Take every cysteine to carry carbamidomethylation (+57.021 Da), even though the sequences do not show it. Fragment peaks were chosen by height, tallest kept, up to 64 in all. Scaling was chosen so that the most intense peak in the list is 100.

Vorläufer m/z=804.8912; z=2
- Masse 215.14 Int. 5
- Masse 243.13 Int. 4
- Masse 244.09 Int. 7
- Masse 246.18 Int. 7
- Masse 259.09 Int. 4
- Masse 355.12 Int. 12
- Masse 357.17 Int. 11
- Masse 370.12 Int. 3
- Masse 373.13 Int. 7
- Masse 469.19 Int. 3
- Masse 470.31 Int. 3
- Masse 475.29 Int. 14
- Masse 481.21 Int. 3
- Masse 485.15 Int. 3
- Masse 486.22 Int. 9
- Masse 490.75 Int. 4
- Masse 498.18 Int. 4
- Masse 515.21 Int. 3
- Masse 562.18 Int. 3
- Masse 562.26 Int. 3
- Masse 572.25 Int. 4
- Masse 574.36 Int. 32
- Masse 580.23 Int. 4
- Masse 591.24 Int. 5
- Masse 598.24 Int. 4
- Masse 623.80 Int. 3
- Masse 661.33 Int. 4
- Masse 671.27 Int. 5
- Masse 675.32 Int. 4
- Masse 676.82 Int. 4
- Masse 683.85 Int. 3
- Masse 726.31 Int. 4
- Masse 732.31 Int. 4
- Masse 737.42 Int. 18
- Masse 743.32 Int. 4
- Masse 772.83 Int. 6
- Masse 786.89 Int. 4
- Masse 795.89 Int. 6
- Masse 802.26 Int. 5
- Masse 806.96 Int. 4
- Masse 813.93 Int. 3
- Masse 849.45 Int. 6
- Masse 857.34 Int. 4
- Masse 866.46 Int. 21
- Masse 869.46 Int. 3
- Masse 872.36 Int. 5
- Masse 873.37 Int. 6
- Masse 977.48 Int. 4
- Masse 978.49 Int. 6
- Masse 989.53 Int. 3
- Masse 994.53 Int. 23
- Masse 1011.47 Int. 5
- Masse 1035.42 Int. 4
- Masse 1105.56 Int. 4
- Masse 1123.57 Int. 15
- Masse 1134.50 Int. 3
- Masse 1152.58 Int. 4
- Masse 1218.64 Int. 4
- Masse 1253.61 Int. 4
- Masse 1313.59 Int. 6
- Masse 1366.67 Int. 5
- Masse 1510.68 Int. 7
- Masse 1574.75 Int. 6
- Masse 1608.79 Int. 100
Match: IENEEQEYVQTVK (high, 99%)
Elemental formula: C69H109N17O27 | Calculated monoisotopic mass: 1607.7679 Da | Mass error: -0.0 ppm | Cleavages seen: 9 of 12 | Taxon: Homo sapiens | Termini: one end was not made by the enzyme
Fragment assignments:
215.14	a2
243.13	b2
246.18	y2
259.09	internal EE
357.17	b3
469.19	b4-NH3
475.29	y4
486.22	b4
574.36	y5
598.24	b5-NH3
675.32	y11-NH3++
737.42	y6
743.32	b6
795.89	p-H2O++
849.45	y7-NH3
866.46	y7
872.36	b7
873.37	b7 isotope
977.48	y8-NH3
994.53	y8
1035.42	b8
1105.56	y9-H2O
1123.57	y9
1134.50	b9
1366.67	y11
1608.79	p

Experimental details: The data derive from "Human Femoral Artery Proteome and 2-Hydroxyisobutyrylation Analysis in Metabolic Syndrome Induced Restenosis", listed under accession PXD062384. The sample under study is from Homo sapiens. The study examines how metabolic syndrome relates to restenosis after stenting in peripheral arterial disease, profiling the proteome and lysine 2-hydroxyisobutyrylation (Khib) in human femoral artery tissue. Whole-proteome and Khib-modified peptide analyses were performed on restenotic vessels from patients with and without metabolic syndrome. Enzyme used for proteolysis: trypsin. The spectra were recorded on timsTOF Pro. Note that fragments of known charge are reported as if singly charged.